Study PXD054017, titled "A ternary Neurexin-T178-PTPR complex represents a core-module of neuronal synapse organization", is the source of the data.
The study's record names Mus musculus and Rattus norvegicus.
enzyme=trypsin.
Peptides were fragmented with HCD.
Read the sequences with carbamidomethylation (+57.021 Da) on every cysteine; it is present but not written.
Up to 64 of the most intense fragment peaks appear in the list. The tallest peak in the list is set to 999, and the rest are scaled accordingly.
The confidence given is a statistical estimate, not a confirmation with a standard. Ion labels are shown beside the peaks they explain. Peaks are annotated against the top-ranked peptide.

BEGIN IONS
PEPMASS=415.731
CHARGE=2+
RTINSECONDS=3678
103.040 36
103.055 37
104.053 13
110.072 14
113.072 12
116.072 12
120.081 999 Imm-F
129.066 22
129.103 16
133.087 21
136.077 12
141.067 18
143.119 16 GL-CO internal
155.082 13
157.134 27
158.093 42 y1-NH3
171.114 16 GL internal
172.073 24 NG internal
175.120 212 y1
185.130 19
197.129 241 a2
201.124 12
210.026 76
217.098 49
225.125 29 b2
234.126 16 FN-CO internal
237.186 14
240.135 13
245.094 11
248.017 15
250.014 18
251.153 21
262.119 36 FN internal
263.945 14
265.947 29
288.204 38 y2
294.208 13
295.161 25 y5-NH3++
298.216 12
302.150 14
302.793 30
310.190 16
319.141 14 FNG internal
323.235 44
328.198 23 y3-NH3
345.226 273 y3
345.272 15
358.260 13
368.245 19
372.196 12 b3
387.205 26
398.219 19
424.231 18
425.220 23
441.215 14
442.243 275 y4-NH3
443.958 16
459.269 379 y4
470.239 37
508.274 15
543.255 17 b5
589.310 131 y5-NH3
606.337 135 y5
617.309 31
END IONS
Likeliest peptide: (pyro)-QLFNGLR
Confidence: very strong
Runners-up: none found
Molecular formula: C38H59N11O10
Calculated monoisotopic mass: 829.4446 Da
Explained intensity: 76%
Cleavages seen: 5 of 6
Stretches of unproven order: Q1-L2